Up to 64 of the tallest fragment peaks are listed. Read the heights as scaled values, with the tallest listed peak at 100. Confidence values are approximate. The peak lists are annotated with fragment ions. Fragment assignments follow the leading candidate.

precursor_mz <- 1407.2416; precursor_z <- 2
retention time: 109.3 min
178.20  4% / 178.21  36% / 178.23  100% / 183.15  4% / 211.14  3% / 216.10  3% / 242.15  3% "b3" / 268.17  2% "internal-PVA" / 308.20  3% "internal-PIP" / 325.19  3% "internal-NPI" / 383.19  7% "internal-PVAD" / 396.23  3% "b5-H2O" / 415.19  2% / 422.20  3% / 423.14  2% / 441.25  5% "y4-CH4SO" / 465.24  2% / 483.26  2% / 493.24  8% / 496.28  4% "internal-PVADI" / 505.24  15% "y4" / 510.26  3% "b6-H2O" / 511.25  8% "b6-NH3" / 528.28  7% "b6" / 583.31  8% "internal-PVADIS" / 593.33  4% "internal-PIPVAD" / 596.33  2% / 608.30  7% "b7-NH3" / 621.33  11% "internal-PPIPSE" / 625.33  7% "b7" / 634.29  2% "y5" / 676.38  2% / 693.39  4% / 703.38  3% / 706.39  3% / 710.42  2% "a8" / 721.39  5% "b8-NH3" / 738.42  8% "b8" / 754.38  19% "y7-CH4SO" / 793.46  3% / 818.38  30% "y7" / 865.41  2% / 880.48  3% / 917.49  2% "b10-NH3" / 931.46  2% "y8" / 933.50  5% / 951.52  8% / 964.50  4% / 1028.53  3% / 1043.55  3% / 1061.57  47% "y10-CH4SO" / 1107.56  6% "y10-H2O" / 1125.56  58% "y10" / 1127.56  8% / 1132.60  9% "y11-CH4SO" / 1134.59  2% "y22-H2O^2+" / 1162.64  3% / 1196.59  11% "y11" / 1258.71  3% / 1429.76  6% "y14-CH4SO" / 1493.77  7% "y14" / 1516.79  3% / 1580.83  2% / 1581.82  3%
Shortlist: {"IGAATNPIPVADISPTVAPPIPSEPM(ox)NK": "90%"}
PTMs: oxidation on M26; Elemental formula: C125H205N31O40S; Monoisotopic mass: 2812.4681 Da; Bond coverage: 11 of 27; Observed mass: 2812.469 Da; Order not shown by the fragments: I1-A3, A4-N6, P9-S14, P15-V17, P22-S23, P25-K28

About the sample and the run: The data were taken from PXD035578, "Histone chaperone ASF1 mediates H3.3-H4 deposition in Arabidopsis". Species: Arabidopsis thaliana. The protease here was trypsin. How were the ions fragmented? By HCD.